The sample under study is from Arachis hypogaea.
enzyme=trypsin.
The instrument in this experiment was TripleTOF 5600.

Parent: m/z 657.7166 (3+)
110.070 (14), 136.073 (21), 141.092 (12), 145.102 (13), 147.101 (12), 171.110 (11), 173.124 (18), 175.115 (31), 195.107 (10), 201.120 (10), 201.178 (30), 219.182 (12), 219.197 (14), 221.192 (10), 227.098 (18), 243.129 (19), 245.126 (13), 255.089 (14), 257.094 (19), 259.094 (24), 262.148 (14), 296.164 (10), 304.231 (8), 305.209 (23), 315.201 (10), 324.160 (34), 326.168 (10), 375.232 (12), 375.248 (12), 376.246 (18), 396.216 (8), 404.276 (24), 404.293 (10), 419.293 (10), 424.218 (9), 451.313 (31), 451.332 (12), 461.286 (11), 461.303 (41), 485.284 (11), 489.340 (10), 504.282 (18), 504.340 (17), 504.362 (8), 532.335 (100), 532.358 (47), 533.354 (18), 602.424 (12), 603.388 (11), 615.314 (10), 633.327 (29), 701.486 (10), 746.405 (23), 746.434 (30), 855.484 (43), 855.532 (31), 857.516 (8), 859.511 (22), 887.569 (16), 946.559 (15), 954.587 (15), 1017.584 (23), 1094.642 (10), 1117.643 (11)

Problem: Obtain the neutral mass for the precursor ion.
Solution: Mass (neutral) 1970.128 Da, computed as (m/z − 1.00728) × 3.

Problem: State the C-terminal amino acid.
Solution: Arginine, i.e. R.

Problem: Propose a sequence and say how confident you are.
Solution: [+304.2054]-VGAPPEVASLLEEISR 99%

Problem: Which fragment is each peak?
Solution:
262.148	y2
375.232	y3
504.282	y4
633.327	y5
746.405	y6
404.276	b1
461.303	b2
532.335	b3
855.484	b6
245.126	y2-NH3
615.314	y5-H2O
504.340	a3
326.168	int. PEV
305.209	whole tag

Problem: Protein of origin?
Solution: Homeobox protein knotted-1-like (Ahy_A09g044875, A0A445BL19), residues 86 to 101.

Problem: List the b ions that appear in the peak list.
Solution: b1, b2, b3 and b6.

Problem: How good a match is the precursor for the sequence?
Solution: Using the theoretical m/z of 657.7070, one obtains an error of +14.6 ppm.

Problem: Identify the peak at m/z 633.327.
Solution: The ion y5 accounts for m/z 633.327: the last 5 residues (EEISR), charge 1+.